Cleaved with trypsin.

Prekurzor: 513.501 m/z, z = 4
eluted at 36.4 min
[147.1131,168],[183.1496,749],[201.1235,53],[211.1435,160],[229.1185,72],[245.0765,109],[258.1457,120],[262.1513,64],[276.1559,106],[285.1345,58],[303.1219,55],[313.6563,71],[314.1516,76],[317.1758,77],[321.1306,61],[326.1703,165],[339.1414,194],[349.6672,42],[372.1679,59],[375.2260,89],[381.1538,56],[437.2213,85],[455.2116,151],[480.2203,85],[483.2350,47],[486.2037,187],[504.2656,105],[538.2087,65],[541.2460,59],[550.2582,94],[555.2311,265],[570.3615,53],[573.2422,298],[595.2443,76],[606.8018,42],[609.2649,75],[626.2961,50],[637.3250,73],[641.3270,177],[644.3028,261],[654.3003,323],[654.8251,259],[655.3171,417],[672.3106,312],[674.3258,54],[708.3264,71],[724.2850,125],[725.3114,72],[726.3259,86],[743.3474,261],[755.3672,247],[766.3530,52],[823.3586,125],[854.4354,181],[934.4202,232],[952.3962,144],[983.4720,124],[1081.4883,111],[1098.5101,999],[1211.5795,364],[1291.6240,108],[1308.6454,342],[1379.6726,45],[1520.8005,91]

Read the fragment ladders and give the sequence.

A precursor at m/z 513.501 with charge 4+ means a neutral mass of 2049.975 Da.

Series: y; read from: C-terminus; start: water plus a proton (19.018):
y1 147.1131: +128.0953 = K
y2 276.1559: +129.0428 = E
y3 375.2260: +99.0701 = V
y4 504.2656: +129.0396 = E
y5 641.3270: +137.0614 = H
y6 755.3672: +114.0402 = N
y7 854.4354: +99.0682 = V
y8 983.4720: +129.0366 = E
y9 1098.5101: +115.0381 = D
y10 1211.5795: +113.0694 = L/I
y11 1308.6454: +97.0659 = P
y12 1379.6726: +71.0272 = A
Whole peptide (MH+) minus the last y ion: 671.31 = an unread stretch

Start at 1.007 (a proton) and follow the b series from the N-terminus:
b ion 339.1414: +338.1341 = an unread stretch
b ion 486.2037: +147.0623 = F
b ion 573.2422: +87.0385 = S
b ion 672.3106: +99.0684 = V
b ion 743.3474: +71.0368 = A

So far the sequence reads <gap 338.1341>FSVAPLDEVNHEVEK, with masses in place of the unread parts. Leu and Ile weigh the same, so both are written L.

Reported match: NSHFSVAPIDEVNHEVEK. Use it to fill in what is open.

- NSH: calculated 338.134, observed 338.1341
Calculated mass 2049.976 Da; observed 2049.975 Da.

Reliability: high, 99%
What each peak is: y1 (147.1131), PI-CO internal (183.1496), ID-CO internal (201.1235), PI internal (211.1435), ID internal (229.1185), DE internal (245.0765), y2-H2O (258.1457), y2 (276.1559), HF internal (285.1345), b3-H2O (321.1306), PID internal (326.1703), b3 (339.1414), SHF internal (372.1679), y3 (375.2260), NHE internal (381.1538), PIDE internal (455.2116), EVNH internal (480.2203), y8-H2O^2+ (483.2350), b4 (486.2037), y4 (504.2656), y9-NH3^2+ (541.2460), b5-H2O (555.2311), b5 (573.2422), y5 (641.3270), b6-H2O (654.3003), y11^2+ (654.8251), b6 (672.3106), b7-NH3 (726.3259), b7 (743.3474), y6 (755.3672), y7 (854.4354), y8 (983.4720), y9-NH3 (1081.4883), y9 (1098.5101), y10 (1211.5795), y11-NH3 (1291.6240), y11 (1308.6454), y12 (1379.6726)